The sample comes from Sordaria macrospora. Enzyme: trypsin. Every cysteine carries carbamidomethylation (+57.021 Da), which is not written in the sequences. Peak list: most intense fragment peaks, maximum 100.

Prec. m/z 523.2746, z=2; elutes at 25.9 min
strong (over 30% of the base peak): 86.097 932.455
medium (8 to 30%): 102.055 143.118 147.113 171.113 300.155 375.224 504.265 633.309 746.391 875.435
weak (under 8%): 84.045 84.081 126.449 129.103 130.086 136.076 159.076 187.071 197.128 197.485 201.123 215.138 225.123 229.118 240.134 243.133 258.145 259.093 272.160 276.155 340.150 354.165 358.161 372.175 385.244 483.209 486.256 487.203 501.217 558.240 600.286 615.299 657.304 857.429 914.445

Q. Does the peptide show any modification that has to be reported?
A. Modifications to report: none.

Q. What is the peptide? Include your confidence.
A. LGELEIDEK
Conf.: near certain

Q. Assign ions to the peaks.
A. 84.045 imm. E-H2O; 84.081 imm. K-NH3; 86.097 imm. L/I; 102.055 imm. E; 129.103 y1-H2O; 130.086 y1-NH3; 143.118 a2; 147.113 y1; 159.076 int(GE-CO); 171.113 b2; 187.071 int(GE); 201.123 int(ID-CO); 215.138 int(EL-CO); 225.123 int(EL-H2O); 229.118 int(ID); 243.133 int(EL); 258.145 y2-H2O; 272.160 a3; 276.155 y2; 300.155 b3; 340.150 int(EID-H2O); 354.165 int(ELE-H2O); 358.161 int(EID); 372.175 int(ELE); 486.256 y4-H2O; 487.203 int(EIDE); 504.265 y4; 615.299 y5-H2O; 633.309 y5; 746.391 y6; 857.429 y7-H2O; 875.435 y7; 914.445 y8-H2O; 932.455 y8

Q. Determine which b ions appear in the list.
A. b2 and b3.

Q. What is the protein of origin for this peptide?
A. Tag1 C-terminal domain-containing protein (SMACR_02390, A0A8S8ZPG7), residues 498 to 506.

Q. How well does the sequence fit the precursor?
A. That is an error of +0.7 ppm, since the calculated m/z is 523.2742.

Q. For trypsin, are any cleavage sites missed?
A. Zero missed sites.